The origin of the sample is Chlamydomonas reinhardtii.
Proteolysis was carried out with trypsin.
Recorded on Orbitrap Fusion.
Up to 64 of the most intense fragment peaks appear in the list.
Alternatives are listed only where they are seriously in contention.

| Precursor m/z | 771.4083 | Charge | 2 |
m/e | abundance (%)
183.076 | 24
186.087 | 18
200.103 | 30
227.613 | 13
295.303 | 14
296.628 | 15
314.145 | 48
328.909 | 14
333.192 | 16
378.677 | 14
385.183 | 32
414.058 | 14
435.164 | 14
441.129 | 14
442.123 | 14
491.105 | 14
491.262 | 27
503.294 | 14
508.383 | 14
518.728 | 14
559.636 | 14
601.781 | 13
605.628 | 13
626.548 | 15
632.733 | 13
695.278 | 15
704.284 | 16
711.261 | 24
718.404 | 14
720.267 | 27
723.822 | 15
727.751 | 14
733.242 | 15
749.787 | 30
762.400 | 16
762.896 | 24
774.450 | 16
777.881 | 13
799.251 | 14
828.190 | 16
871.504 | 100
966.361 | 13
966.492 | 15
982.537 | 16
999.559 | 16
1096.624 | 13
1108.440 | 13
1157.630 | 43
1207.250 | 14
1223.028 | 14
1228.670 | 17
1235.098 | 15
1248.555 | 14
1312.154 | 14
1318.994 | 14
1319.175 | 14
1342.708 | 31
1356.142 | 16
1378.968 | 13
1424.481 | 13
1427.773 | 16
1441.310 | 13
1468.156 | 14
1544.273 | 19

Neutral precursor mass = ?
Using (m/z − 1.00728) × 2, the mass is 1540.802 Da.

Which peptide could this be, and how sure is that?
AQNAGTQPVLASAWK [near certain, 99%]

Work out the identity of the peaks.
183.08 (b2-NH3+), 200.10 (b2+), 314.15 (b3+), 333.19 (y2+), 385.18 (b4+), 491.26 (y4+), 762.40 (p-H2O++), 762.90 (p-NH3++), 774.45 (y7+), 871.50 (y8+), 982.54 (y9-NH3+), 999.56 (y9+), 1157.63 (y11+), 1228.67 (y12+), 1342.71 (y13+)

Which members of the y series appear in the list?
y2, y4, y7, y8, y9, y11, y12 and y13.

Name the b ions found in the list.
b2, b3 and b4.

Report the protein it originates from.
Uncharacterized protein (CHLRE_06g278097v5, A8J980), residues 65 to 79.

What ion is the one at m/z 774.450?
The peak at m/z 774.450 comes from y7+, that is, the last 7 residues (VLASAWK), charge 1+.